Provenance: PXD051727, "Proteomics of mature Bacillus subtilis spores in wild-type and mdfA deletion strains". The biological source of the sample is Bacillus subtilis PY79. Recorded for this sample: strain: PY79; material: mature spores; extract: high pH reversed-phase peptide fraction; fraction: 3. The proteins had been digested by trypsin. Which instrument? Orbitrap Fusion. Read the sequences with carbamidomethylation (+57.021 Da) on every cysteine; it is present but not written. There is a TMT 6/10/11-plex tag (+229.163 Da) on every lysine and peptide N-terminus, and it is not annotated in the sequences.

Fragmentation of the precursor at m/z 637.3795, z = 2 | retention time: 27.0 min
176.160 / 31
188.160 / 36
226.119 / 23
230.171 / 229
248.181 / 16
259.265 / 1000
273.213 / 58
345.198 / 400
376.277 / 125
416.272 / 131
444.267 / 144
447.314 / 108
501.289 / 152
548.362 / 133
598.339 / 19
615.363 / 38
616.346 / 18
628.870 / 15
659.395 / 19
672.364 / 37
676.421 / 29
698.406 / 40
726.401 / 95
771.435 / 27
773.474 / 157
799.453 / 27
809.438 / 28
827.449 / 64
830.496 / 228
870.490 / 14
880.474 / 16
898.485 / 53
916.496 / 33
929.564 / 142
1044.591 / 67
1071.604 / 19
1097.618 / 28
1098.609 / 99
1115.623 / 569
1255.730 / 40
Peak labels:
376.277  y1
447.314  y2
548.362  y3
676.421  y4
773.474  y5
830.496  y6
929.564  y7
345.198  b1
444.267  b2
501.289  b3
598.339  b4
726.401  b5
827.449  b6
898.485  b7
659.395  y4-NH3
809.438  b6-H2O
880.474  b7-H2O
416.272  a2
698.406  a5
799.453  a6
870.490  a7
628.870  parent-NH3²⁺
226.119  internal-PQ
230.171  cleaved tag
Matches:
1. DVGPQTAK, 0.99
Calculated monoisotopic mass: 1272.7443 Da | Explained intensity: 53% | Backbone bonds with an ion: 7 of 7 | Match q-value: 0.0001 | Species: Bacillus subtilis | Measured neutral mass: 1272.744 Da